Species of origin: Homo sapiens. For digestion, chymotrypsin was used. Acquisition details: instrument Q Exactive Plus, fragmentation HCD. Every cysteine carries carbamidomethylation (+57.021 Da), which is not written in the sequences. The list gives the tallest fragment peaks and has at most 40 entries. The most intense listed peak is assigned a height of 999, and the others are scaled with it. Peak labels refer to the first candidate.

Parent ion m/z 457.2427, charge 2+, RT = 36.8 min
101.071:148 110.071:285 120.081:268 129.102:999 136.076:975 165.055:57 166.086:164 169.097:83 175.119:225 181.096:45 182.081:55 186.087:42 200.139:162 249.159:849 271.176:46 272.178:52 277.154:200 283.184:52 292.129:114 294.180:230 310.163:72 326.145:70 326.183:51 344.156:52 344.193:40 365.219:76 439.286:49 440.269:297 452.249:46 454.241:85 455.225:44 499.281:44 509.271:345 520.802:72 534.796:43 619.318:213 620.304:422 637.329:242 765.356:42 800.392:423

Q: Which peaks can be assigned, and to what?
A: y1+ +F at 166.086, y2+ +K at 294.180, y3+ +A at 365.219, y4+ +S at 452.249, y5+ +G at 509.271, y6+ +Q at 637.329, y7+ +Y at 800.392, b2+ +IY at 277.154, b6+ at 620.304, y6-H2O+ at 619.318, y6-H2O++ at 310.163, a2+ at 249.159, int. QG at 186.087, int. AK at 200.139, int. YQ at 292.129, int. QGSA at 344.156, int. GSAK at 344.193, imm Q at 101.071, imm F at 120.081, imm Y at 136.076

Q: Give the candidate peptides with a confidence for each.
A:
1. IYQGSAKF | very strong

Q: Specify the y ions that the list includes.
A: y1, y2, y3, y4, y5, y6 and y7.